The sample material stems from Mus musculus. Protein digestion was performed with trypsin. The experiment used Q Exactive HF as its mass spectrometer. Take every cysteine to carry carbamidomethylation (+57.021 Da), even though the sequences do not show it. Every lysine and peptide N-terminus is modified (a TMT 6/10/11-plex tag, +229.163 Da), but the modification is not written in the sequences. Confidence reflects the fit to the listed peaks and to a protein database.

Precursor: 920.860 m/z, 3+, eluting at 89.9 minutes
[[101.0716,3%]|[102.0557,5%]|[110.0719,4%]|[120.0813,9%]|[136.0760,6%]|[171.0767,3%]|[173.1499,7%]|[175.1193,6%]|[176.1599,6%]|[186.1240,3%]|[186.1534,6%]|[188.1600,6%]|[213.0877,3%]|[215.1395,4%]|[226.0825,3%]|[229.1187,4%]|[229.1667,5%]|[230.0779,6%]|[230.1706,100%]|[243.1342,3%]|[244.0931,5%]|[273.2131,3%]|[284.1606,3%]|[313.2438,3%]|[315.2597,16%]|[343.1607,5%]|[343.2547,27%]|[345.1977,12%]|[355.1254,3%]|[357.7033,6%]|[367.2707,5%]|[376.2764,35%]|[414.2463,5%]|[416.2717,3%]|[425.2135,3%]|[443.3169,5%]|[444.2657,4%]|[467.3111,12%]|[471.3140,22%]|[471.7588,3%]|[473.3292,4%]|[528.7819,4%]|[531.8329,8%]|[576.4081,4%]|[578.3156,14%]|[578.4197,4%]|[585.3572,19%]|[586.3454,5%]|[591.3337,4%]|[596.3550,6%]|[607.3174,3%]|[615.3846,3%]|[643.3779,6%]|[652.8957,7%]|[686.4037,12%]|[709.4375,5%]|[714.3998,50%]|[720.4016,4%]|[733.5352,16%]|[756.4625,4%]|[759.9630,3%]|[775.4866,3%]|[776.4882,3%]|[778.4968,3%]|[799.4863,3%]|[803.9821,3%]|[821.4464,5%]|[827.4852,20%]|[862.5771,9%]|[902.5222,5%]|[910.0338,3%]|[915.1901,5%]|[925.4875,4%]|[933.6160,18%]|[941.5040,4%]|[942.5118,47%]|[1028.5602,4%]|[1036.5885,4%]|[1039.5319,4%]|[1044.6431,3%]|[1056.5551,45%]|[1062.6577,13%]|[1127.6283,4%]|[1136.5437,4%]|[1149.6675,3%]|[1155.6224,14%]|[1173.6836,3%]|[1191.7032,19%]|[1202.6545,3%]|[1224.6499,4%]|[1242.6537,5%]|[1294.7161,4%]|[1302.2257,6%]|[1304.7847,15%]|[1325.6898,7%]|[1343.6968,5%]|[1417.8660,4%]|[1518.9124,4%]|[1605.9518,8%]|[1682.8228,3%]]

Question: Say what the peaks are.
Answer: y1 = 376.2764; y2 = 733.5352; y2++ = 367.2707; y3 = 862.5771; y4 = 933.6160; y4++ = 467.3111; y5 = 1062.6577; y5++ = 531.8329; y6 = 1191.7032; y6++ = 596.3550; y7 = 1304.7847; y7++ = 652.8957; y8 = 1417.8660; y8++ = 709.4375; y9 = 1518.9124; y9++ = 759.9630; y10 = 1605.9518; y12++ = 910.0338; b1 = 343.2547; b2 = 471.3140; b3 = 585.3572; b4 = 714.3998; b5 = 827.4852; b6 = 942.5118; b7 = 1056.5551; b8 = 1155.6224; b9 = 1242.6537; b10 = 1343.6968; y5-H2O = 1044.6431; y6-H2O = 1173.6836; b6-NH3 = 925.4875; b7-NH3 = 1039.5319; b9-H2O = 1224.6499; b10-H2O = 1325.6898; a1 = 315.2597; a2 = 443.3169; a4 = 686.4037; a5 = 799.4863; a7 = 1028.5602; a8 = 1127.6283; parent-NH3+++ = 915.1901; int(TL) = 215.1395; int(NE-H2O) = 226.0825; int(LD) = 229.1187; int(DN) = 230.0779; int(EL) = 243.1342; int(NE) = 244.0931; int(LDN) = 343.1607; immonium Q = 101.0716; immonium E = 102.0557; whole tag = 230.1706

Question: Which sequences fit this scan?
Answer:
#1 LQNELDNVSTLLEEAEKK: confident, 99%

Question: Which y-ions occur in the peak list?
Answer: y1, y2, y3, y4, y5, y6, y7, y8, y9, y10 and y12.